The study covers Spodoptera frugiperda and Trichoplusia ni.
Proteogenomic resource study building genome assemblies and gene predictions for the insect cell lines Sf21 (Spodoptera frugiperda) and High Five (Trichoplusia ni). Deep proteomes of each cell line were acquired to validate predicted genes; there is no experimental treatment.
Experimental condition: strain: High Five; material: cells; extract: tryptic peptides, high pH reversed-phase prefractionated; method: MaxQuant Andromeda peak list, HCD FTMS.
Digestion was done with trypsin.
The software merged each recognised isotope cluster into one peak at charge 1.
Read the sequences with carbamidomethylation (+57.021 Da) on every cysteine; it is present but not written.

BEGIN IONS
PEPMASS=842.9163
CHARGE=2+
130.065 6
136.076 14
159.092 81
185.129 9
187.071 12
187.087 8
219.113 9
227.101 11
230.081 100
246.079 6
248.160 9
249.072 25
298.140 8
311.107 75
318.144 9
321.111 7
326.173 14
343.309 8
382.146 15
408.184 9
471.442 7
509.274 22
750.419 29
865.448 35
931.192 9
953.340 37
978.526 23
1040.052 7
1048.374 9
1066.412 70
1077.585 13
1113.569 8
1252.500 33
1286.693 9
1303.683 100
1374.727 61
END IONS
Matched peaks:
- y(2) +TK, 248.160
- y(4) +NF, 509.274
- y(7) +GAI, 750.419
- y(8) +D, 865.448
- y(9) +L, 978.526
- y(10) +V, 1077.585
- y(12) +PE, 1303.683
- y(13) +A, 1374.727
- b(2) +YM[Oxidation], 311.107
- b(3) +A, 382.146
- b(3)-CH4SO, 318.144
- internal AI, 185.129
- internal APE, 298.140
- internal PEV, 326.173
- imm Y, 136.076
Possible sequences:
- YM[Oxidation]APEVLDGAINFTK: confident
Theoretical neutral mass: 1683.8178 Da | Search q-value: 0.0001 | Precursor neutral mass: 1683.818 Da